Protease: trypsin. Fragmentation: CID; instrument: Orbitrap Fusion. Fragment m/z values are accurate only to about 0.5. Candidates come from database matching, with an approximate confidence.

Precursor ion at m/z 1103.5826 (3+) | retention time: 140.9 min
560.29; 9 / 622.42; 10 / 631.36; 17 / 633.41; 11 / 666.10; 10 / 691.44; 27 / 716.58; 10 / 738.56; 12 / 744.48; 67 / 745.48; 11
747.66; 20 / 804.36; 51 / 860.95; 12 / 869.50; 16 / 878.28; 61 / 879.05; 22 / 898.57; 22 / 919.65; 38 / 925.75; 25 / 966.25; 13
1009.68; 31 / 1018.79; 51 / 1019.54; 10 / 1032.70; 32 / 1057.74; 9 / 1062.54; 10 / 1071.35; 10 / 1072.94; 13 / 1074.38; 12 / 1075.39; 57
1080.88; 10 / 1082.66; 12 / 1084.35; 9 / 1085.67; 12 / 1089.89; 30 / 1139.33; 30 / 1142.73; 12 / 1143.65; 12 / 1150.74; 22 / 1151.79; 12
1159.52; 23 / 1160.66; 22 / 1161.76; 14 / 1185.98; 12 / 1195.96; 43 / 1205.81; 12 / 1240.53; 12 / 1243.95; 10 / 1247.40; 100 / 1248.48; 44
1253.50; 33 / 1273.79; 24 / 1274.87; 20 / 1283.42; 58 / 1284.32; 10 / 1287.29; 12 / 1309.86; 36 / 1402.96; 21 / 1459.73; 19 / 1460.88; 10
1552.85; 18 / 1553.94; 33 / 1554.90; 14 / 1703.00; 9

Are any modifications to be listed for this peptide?
Yes, the peptide carries a TMT 6/10/11-plex tag on the N-terminus and a TMT 6/10/11-plex tag on K25.

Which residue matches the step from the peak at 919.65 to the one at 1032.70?
The difference is 113.05, which corresponds to leucine or isoleucine (L/I), residue mass 113.08.

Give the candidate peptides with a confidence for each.
(+229.16)-SGWALPPAPHSYINEWLQIDLGEEK(+229.16) [0.99]

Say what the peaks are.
[(560.29, "b3"), (622.42, "b10++"), (631.36, "b4"), (666.10, "b11++"), (691.44, "y4"), (738.56, "b12-H2O++"), (744.48, "b5"), (745.48, "b5 13C"), (747.66, "b12++"), (804.36, "b13++ or y5"), (860.95, "b14++"), (919.65, "y6"), (925.75, "b15++"), (1009.68, "b8"), (1018.79, "b16++"), (1032.70, "y7"), (1075.39, "b17++"), (1139.33, "b18++"), (1142.73, "y8-H2O"), (1150.74, "y17++"), (1160.66, "y8"), (1161.76, "y8 13C"), (1195.96, "b19++"), (1253.50, "b20++"), (1273.79, "y9"), (1274.87, "y9 13C"), (1283.42, "y20++"), (1309.86, "b21++"), (1402.96, "b23++"), (1703.00, "y12")]